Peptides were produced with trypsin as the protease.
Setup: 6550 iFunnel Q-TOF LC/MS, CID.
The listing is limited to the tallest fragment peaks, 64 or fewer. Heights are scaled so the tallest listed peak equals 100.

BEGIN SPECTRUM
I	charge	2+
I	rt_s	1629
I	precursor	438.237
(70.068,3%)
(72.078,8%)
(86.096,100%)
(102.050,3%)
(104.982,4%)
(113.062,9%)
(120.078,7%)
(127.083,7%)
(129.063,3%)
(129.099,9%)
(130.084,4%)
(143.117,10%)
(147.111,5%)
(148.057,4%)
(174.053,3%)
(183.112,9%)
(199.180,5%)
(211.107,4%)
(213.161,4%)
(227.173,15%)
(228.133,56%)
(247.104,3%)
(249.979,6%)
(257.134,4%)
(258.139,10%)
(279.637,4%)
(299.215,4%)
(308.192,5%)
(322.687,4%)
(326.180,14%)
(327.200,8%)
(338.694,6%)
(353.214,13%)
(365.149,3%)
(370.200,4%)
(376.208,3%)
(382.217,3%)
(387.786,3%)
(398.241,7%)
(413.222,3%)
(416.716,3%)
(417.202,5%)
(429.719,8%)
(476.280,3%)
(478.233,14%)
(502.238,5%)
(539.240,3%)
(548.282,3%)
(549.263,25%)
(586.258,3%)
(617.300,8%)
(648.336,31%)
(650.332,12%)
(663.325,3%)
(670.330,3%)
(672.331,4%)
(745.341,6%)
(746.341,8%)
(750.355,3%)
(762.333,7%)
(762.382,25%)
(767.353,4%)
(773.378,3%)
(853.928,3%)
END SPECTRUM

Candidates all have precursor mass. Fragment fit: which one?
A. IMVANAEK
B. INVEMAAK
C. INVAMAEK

The answer is C.

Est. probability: 99%
Peaks accounted for:
147.111  y1
478.233  y4
549.263  y5
648.336  y6
762.382  y7
228.133  b2
327.200  b3
398.241  b4
130.084  y1-NH3
745.341  y7-NH3
211.107  b2-NH3
429.719  precursor-NH3(2+)
72.078  immonium V
86.096  immonium L/I